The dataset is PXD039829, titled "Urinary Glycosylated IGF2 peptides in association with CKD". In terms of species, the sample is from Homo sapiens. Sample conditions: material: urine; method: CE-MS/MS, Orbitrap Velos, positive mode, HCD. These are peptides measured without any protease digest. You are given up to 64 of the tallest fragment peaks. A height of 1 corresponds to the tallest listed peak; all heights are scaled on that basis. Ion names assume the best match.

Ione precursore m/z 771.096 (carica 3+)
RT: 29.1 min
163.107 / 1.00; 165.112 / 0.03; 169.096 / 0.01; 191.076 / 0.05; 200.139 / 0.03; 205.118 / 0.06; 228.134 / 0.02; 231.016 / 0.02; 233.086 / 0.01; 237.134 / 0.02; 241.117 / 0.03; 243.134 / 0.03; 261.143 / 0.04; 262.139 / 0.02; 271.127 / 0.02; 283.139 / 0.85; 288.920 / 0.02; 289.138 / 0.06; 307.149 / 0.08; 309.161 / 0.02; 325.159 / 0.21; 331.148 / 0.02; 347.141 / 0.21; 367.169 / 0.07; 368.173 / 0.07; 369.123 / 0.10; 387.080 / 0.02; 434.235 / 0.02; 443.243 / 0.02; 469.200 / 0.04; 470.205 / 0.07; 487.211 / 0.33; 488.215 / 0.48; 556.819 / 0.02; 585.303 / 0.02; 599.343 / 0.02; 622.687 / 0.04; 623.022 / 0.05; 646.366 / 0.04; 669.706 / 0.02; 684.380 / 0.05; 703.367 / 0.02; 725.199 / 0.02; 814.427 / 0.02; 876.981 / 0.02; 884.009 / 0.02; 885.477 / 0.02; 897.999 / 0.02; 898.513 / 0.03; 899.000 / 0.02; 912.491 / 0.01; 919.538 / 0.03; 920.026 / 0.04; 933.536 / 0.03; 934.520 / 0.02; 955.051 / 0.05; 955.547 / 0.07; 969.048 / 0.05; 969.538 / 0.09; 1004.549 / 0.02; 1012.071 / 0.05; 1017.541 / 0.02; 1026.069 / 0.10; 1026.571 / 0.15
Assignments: 261.143 [y2], 585.303 [b5], 814.427 [b7], 885.477 [b8], 443.243 [b8++], 556.819 [b10++], 897.999 [b17++], 933.536 [b18++], 969.048 [b19++], 1026.069 [b20++], 243.134 [y2-H2O], 434.235 [b8-H2O++], 1017.541 [b20-NH3++], 1026.571 [b20++ 13C]
Possible peptides: {"LREGETKAVKTVRTPGAAANLE": 0.90}
Mods: none | Molecular formula: C98H171N31O33 | Cleavages seen: 8 of 21 | Source protein: Alpha-1B-glycoprotein (A1BG, P04217) | Position in protein: 435-456 | Organism: Homo sapiens